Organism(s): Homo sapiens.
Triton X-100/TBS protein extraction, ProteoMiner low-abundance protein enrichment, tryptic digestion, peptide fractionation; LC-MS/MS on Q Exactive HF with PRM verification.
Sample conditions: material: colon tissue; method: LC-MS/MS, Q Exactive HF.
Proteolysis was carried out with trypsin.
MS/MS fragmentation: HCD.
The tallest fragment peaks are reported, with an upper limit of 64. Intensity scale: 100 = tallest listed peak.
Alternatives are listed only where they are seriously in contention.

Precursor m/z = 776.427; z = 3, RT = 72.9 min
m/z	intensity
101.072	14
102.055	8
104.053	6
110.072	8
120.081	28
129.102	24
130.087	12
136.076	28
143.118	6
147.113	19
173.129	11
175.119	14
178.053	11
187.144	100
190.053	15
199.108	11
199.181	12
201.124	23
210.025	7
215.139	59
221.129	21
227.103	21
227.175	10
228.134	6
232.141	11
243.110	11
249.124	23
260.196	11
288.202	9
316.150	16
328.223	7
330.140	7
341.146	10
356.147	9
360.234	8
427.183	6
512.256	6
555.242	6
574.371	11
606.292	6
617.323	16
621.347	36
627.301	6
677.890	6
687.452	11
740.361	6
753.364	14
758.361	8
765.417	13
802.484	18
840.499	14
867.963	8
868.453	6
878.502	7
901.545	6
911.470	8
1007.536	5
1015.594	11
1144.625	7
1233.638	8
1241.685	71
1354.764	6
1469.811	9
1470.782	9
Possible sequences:
1. TILSNQTVDIPENVDITLKGR at M+1, probable
Calculated monoisotopic mass: 2325.2540 Da; Explained intensity: 59%; Backbone bonds with an ion: 14 of 20; Protein match: Large ribosomal subunit protein uL6 (RPL9, P32969); Organism: Homo sapiens; Observed mass: 2326.259 Da (M+1 peak)
Fragment annotation:
187.14 a2
1241.69 y11
215.14 b2
621.35 y11(2+)
201.12 int. LS
227.10 int. PE
802.48 y7
316.15 int. TVD
175.12 y1
101.07 immonium Q
199.18 int. IL-CO
199.11 int. PE-CO
687.45 y6
574.37 y5
173.13 int. LS-CO
243.11 int. NQ
1015.59 y9
232.14 y2
341.15 int. PEN
227.18 int. IL
1469.81 y13
102.06 immonium E
360.23 y3
328.22 b3
330.14 int. SNQ
1144.63 y10
1354.76 y12
901.55 y8
555.24 int. PENVD
677.89 y12(2+)